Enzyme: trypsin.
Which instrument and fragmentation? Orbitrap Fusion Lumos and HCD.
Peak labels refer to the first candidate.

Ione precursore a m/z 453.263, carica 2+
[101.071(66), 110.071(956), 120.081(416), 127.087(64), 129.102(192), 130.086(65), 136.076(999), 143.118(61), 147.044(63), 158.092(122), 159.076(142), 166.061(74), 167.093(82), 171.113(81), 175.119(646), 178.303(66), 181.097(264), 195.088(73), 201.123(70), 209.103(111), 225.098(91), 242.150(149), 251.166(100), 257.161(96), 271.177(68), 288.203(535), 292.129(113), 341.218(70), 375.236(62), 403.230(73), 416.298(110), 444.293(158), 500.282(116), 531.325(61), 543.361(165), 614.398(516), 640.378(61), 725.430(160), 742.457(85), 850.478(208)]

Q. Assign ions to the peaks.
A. y1 +R at 175.119, y4 +AVV at 444.293, y5 +V at 543.361, y6 +A at 614.398, y7 +Q at 742.457, b2 +YQ at 292.129, y1-17 at 158.092, y2-17 at 257.161, y7-17 at 725.430, internal AV-28 at 143.118, internal AV at 171.113, internal AVA at 242.150, internal AVAV at 341.218, imm Q at 101.071, imm Y at 136.076

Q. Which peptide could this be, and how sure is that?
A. YQAVAVVR, probability 0.99

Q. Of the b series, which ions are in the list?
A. b2.

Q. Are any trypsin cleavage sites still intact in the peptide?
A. No missed sites.